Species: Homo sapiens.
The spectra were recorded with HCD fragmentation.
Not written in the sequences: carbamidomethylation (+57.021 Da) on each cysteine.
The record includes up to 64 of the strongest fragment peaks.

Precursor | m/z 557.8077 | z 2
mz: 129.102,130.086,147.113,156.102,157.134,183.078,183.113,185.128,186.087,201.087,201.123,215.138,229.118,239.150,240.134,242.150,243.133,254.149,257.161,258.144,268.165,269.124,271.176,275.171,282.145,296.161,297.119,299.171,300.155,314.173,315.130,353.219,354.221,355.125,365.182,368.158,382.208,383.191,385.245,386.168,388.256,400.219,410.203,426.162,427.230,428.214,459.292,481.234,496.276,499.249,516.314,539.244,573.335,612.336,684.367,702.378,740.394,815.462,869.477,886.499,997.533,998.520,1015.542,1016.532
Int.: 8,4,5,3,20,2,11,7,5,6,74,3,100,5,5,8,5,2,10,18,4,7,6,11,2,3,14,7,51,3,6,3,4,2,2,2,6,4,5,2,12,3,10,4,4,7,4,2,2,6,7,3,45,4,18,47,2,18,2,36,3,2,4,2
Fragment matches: 147.113 -> y1 +K, 275.171 -> y2 +Q, 388.256 -> y3 +L, 459.292 -> y4 +A, 516.314 -> y5 +G, 573.335 -> y6 +G, 702.378 -> y7 +E, 815.462 -> y8 +I, 886.499 -> y9 +A, 1015.542 -> y10 +E, 229.118 -> b2 +VE, 300.155 -> b3 +A, 129.102 -> y1-H2O, 130.086 -> y1-NH3, 257.161 -> y2-H2O, 258.144 -> y2-NH3, 684.367 -> y7-H2O, 869.477 -> y9-NH3, 997.533 -> y10-H2O, 998.520 -> y10-NH3, 282.145 -> b3-H2O, 201.123 -> a2, 157.134 -> internal AI-CO, 183.078 -> internal EA-H2O, 185.128 -> internal AI, 186.087 -> internal GGA, 201.087 -> internal EA, 215.138 -> internal IE-CO, 242.150 -> internal LQ, 243.133 -> internal IE, 296.161 -> internal EAI-H2O, 299.171 -> internal GGAL, 314.173 -> internal EAI, 315.130 -> internal EGGA
Leading candidate: VEAIEGGALQK
Reliability: near certain
Mods: none | Formula: C48H83N13O17 | Calculated mass: 1113.6030 Da | Precursor error: -1.9 ppm | Bonds covered: 10 of 10 | From protein: Nucleotide exchange factor SIL1 (SIL1, Q9H173) | Protein positions: 262-272 | Organism: Homo sapiens | Measured neutral mass: 1113.601 Da